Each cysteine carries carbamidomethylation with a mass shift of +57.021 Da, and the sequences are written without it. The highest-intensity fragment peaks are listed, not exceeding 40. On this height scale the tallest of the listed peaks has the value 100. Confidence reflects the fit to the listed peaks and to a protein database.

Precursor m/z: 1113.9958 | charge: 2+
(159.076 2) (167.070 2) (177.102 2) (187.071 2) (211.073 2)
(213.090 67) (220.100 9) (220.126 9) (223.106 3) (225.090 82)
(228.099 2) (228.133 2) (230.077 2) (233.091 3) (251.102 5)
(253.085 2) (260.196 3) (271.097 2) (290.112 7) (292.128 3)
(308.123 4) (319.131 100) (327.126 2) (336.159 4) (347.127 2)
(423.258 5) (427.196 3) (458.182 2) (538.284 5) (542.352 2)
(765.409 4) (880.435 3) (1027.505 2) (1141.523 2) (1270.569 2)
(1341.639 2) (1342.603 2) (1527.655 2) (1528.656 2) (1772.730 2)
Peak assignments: y(2) +LK (260.196), y(3) +Y (423.258), y(4) +D (538.284), y(6) +NL (765.409), y(7) +D (880.435), y(8) +F (1027.505), b(2) +YS (251.102), b(3) +G (308.123), b(2)-H2O (233.091), b(3)-H2O (290.112), a(2) (223.106)
Candidates, best first:
- YSGFSGTGEAENFDNLDYLK (prob. 90%)
Mods: none
Elemental formula: C99H139N23O36
Theoretical neutral mass: 2225.9753 Da
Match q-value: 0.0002
Protein match: Cleavage factor two protein 2 (CFT2, Q12102)
Residues: 615-634
Organism: Saccharomyces cerevisiae
Order taken from the database: Y1-S2, F4-N12, N15-L16, L19-K20

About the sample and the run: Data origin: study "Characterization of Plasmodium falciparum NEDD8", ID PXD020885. The sample originates from Saccharomyces cerevisiae. Recorded for this sample: strain: BY4741; material: anti-HA immunoprecipitate of cell lysate; genotype: rub1 deletion expressing HA-tagged P. falciparum NEDD8; treatment: anti-HA immunoprecipitation; medium: YPD; extract: in-gel tryptic digest. Enzyme: trypsin. Instrument: Q Exactive HF (fragmentation by HCD).